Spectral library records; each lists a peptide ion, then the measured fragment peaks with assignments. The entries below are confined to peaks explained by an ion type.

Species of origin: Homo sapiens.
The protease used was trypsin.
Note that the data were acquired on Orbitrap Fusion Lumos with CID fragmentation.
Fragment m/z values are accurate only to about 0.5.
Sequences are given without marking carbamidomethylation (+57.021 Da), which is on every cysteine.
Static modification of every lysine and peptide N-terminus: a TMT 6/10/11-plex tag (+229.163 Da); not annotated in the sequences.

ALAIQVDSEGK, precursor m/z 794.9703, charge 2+
<peaks>
"273.31","7" <a(1)>
"301.20","21" <b(1)>
"376.25","16" <y(1)>
"386.24","7" <a(2)>
"414.30","35" <b(2)>
"433.35","37" <y(2)>
"485.39","53" <b(3)>
"562.39","12" <y(3)>
"570.42","6" <a(4)>
"598.45","53" <b(4)>
"649.40","100" <y(4)>
"698.62","5" <a(5)>
"726.52","42" <b(5)>
"764.43","45" <y(5)>
"765.62","7" <y(5) isotope>
"786.24","37" <parent-H2O++>
"825.58","29" <b(6)>
"863.53","39" <y(6)>
"940.61","84" <b(7)>
"941.64","6" <b(7) isotope>
"973.63","16" <y(7)-H2O>
"991.62","57" <y(7)>
"1027.68","7" <b(8)>
"1104.68","41" <y(8)>
"1138.71","6" <b(9)-H2O>
"1156.70","23" <b(9)>
"1175.71","43" <y(9)>
"1213.86","8" <b(10)>
"1288.82","22" <y(10)>
</peaks>
ID confidence: 0.99

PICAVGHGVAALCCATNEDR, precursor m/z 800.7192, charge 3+
<peaks>
"482.71","20" <b(7)++>
"511.60","100" <b(8)++>
"561.00","61" <b(9)++>
"596.65","78" <b(10)++>
"623.09","14" <b(11)-H2O++>
"632.15","76" <b(11)++>
"688.73","33" <b(12)++>
"768.86","45" <b(13)++>
"770.74","42" <b(5)>
"827.52","25" <b(6)>
"1025.46","38" <y(8)>
"1026.43","28" <y(8) isotope>
"1056.46","19" <b(18)++>
"1104.55","18" <b(19)-H2O++>
"1113.98","82" <b(19)++>
"1138.53","21" <y(9)>
"1209.61","27" <y(10)>
"1210.56","25" <y(10) isotope>
"1280.61","27" <y(11)>
"1281.58","25" <y(11) isotope>
</peaks>
ID confidence: 0.99

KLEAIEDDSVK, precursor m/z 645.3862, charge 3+
<peaks>
"376.45","45" <y(1)>
"415.37","42" <b(3)++>
"450.80","31" <b(4)++>
"475.33","10" <y(2)>
"507.42","26" <b(5)++>
"562.39","45" <y(3)>
"571.96","44" <b(6)++>
"629.27","100" <b(7)++>
"639.47","22" <parent-H2O+++>
"677.49","29" <y(4)>
"687.01","74" <b(8)++>
"721.45","6" <b(9)-H2O++>
"730.49","30" <b(9)++>
"771.01","9" <b(10)-H2O++>
"780.00","12" <b(10)++>
"792.52","22" <y(5)>
"921.53","19" <y(6)>
"1034.68","7" <y(7)>
"1105.66","8" <y(8)>
</peaks>
ID confidence: 0.99